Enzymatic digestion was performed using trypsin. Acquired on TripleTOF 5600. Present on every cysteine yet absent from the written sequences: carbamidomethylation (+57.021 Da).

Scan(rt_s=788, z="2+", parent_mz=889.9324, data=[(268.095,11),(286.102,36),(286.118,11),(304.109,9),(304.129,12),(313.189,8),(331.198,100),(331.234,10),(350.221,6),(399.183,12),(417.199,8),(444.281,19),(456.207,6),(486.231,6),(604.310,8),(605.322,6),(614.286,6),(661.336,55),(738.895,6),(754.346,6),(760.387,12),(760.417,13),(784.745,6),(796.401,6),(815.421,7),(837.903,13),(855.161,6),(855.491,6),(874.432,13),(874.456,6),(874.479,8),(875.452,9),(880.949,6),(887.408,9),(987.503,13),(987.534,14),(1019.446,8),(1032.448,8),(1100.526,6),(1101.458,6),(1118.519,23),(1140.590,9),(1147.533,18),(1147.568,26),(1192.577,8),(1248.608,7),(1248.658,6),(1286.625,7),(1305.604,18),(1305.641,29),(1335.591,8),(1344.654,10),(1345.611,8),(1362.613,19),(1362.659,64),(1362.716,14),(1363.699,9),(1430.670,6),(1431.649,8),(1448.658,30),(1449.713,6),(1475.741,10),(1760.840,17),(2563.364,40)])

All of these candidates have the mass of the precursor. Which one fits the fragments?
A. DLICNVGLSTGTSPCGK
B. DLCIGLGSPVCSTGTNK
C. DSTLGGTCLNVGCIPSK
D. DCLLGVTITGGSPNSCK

C, that is, DSTLGGTCLNVGCIPSK. Looking at matched b and y ions, we get 0 for A, 0 for B, 18 for C and 0 for D.

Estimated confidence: 99%
Fragment assignments: 331.198 = y(3), 444.281 = y(4), 604.310 = y(5), 661.336 = y(6), 760.417 = y(7), 874.456 = y(8), 987.534 = y(9), 1147.568 = y(10), 1248.608 = y(11), 1305.641 = y(12), 1362.659 = y(13), 1475.741 = y(14), 304.109 = b(3), 417.199 = b(4), 1019.446 = b(10), 1118.519 = b(11), 1335.591 = b(13), 1448.658 = b(14), 313.189 = y(3)-H2O, 1344.654 = y(13)-H2O, 1345.611 = y(13)-NH3, 286.102 = b(3)-H2O, 399.183 = b(4)-H2O, 456.207 = b(5)-H2O, 614.286 = b(7)-H2O, 887.408 = b(9)-H2O, 1100.526 = b(11)-H2O, 1431.649 = b(14)-NH3